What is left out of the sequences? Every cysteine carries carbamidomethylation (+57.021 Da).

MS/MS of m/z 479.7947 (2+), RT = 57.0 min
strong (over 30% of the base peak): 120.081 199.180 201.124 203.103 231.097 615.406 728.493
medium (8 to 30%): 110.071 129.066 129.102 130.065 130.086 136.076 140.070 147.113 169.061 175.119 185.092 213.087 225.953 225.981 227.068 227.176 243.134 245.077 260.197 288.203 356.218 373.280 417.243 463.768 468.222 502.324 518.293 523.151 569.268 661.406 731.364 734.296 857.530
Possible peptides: {"TELLELLK": "almost certain, 99%"}
Mods: none
Formula: C44H79N9O14
Calculated mass: 957.5746 Da
Mass error: +0.2 ppm
Bond coverage: 7 of 7
Measured neutral mass: 957.575 Da
Order not fixed by the main ion series: none
Interpreted peaks: y1-18 at 129.10, y1-17 at 130.09, y1 at 147.11, internal LL-28 at 199.18, a2 at 203.10, b2-18 at 213.09, internal LL at 227.18, b2 at 231.10, internal EL at 243.13, y2 at 260.20, internal ELL at 356.22, y3 at 373.28, y4 at 502.32, y5 at 615.41, y6 at 728.49, y7 at 857.53

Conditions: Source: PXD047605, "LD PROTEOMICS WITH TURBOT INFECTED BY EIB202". Organism(s): Scophthalmus maximus. Sample conditions: material: liver lipid droplets; time: 48 hours post-injection; treatment: PBS injection (control). Peptides were generated by digestion with trypsin. The mass spectrometer used was Q Exactive HF, with HCD as the fragmentation method.